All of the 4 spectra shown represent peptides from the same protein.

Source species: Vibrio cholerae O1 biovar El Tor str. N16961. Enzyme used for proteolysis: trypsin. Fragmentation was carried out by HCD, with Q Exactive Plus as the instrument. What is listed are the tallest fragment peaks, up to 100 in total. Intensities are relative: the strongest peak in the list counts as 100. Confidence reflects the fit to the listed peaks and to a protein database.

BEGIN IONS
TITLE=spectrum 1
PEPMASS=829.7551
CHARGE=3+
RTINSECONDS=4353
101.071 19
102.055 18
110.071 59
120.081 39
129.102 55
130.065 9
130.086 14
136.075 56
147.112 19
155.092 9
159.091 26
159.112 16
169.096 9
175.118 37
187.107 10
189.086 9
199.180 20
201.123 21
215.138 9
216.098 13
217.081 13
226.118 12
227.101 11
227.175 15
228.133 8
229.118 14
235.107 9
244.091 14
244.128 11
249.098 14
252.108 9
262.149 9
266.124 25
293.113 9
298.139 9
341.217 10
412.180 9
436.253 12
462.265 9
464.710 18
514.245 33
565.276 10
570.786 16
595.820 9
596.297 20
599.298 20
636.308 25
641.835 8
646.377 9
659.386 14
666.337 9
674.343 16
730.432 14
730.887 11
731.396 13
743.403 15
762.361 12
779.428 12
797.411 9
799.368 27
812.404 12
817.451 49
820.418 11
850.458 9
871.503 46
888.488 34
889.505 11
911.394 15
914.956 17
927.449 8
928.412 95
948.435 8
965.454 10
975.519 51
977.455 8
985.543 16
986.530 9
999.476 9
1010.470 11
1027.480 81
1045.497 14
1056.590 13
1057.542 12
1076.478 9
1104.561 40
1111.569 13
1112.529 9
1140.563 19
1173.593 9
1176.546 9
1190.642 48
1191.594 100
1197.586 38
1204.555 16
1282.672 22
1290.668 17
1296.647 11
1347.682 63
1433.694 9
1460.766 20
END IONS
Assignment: HQLADAYEVLGVSESASAQEVKR
Conf.: very strong, 99%
Could also be: none
Peak labels:
immonium Q	101.071
immonium E	102.055
immonium H	110.071
immonium Y	136.075
int VS-CO	159.112
int VS-H2O	169.096
y1	175.118
int VS	187.107
int SE-CO	189.086
int EV-CO	201.123
int SE	217.081
int GVS-H2O	226.118
int EV	229.118
int AY	235.107
int GVS	244.128
b2-NH3	249.098
b2	266.124
int YE	293.113
b8++	464.710
b9++	514.245
b5	565.276
b10++	570.786
y11++	596.297
b11++	599.298
b6	636.308
y5	659.386
y13++	674.343
y14++	730.887
b7	799.368
y7	817.451
y8	888.488
b8-NH3	911.394
b8	928.412
y9	975.519
b9	1027.480
y10	1104.561
y21++	1111.569
b10	1140.563
y11-H2O	1173.593
y11	1191.594
b11	1197.586
y12	1290.668
b12	1296.647
y13	1347.682
y14	1460.766

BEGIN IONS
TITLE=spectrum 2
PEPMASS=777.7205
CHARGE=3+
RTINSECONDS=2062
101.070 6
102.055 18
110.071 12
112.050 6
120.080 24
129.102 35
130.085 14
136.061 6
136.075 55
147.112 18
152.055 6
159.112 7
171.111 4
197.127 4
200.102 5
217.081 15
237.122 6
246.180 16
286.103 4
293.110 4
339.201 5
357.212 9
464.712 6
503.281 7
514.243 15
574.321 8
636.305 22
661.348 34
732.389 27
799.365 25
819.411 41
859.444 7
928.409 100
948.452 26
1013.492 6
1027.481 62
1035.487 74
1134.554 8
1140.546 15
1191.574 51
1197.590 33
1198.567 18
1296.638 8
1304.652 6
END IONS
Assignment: HQLADAYEVLGVSESASAQEVK
Conf.: very strong, 99%
Could also be: none
Peak labels:
immonium Q	101.070
immonium E	102.055
immonium H	110.071
y1-H2O	129.102
y1-NH3	130.085
immonium Y	136.075
y1	147.112
int LG	171.111
int AQ	200.102
int SE	217.081
y2	246.180
int YE	293.110
y3-H2O	357.212
b8++	464.712
y4	503.281
b9++	514.243
y5	574.321
b6	636.305
y6	661.348
y7	732.389
b7	799.365
y8	819.411
b8	928.409
y9	948.452
b9	1027.481
y10	1035.487
y11	1134.554
b10	1140.546
y12	1191.574
b11	1197.590
b12	1296.638
y13	1304.652

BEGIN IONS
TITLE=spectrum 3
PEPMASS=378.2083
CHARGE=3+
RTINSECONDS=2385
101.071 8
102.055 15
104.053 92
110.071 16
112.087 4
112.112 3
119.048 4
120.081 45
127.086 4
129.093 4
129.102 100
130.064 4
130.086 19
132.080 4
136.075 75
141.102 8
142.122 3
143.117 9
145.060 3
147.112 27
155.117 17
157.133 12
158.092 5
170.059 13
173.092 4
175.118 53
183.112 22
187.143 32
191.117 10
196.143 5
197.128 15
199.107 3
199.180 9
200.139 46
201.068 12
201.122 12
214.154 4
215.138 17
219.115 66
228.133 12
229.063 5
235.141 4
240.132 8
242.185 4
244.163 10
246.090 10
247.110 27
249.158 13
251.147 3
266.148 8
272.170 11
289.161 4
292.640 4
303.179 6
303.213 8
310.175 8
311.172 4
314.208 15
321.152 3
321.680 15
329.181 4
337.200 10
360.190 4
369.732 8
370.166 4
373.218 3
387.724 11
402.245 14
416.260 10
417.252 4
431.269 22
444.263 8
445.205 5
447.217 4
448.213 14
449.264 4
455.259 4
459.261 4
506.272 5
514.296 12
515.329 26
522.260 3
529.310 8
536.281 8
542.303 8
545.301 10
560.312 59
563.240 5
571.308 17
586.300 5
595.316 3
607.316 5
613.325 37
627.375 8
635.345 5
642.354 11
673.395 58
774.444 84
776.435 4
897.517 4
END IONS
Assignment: MNLTLEQKR
Conf.: very strong, 99%
Could also be: none
Peak labels:
immonium Q	101.071
immonium E	102.055
immonium M	104.053
immonium R-NH3	112.087
y1-NH3	158.092
y1	175.118
b2-NH3	229.063
b2	246.090
y2	303.213
int NLT-H2O	311.172
int NLT	329.181
y5++	337.200
y6++	387.724
y3	431.269
y7++	444.263
y4-H2O	542.303
y4	560.312
y5	673.395
y6	774.444

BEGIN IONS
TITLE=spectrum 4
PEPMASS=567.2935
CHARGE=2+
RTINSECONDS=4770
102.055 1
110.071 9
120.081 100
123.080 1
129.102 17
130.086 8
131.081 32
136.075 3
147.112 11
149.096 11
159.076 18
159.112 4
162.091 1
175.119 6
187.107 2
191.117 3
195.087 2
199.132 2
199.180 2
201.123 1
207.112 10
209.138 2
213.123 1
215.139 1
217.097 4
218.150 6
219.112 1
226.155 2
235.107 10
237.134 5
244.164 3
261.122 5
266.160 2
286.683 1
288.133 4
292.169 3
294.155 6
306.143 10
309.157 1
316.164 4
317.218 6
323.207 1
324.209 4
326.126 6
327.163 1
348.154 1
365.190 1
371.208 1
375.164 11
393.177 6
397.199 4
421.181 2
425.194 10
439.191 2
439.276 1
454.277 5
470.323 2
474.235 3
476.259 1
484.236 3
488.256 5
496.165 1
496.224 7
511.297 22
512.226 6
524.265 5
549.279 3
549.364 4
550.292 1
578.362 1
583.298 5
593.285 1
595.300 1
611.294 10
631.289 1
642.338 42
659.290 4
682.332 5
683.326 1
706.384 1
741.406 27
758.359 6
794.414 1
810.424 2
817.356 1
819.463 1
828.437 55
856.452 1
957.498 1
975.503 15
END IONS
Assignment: SAFSVMGHVAK
Conf.: very strong, 99%
Could also be: none
Peak labels:
immonium H	110.071
immonium F	120.081
y1-H2O	129.102
y1-NH3	130.086
a2	131.081
y1	147.112
b2	159.076
int SV-CO	159.112
int SV	187.107
int AF-CO	191.117
int GH	195.087
y2-NH3	201.123
int FS-CO	207.112
int HV-CO	209.138
int FS-H2O	217.097
y2	218.150
int AF	219.112
int FS	235.107
int HV	237.134
b3-H2O	288.133
int GHV	294.155
b3	306.143
y3	317.218
int MGH	326.126
int GHVA	365.190
y7++	371.208
b4-H2O	375.164
b4	393.177
int VMGH	425.194
y4	454.277
b5-H2O	474.235
y9++	488.256
y5	511.297
y6	642.338
y7	741.406
y8-H2O	810.424
b8	817.356
y8	828.437
y9-H2O	957.498
y9	975.503

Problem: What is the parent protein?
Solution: Co-chaperone protein DjlA (djlA, Q9KUR8).

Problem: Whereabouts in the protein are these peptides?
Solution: SAFSVMGHVAK (64-74), MNLTLEQKR (94-102), HQLADAYEVLGVSESASAQEVK (214-235), HQLADAYEVLGVSESASAQEVKR (214-236).

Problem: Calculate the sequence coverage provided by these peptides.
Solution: 43 of 284 residues covered (15%).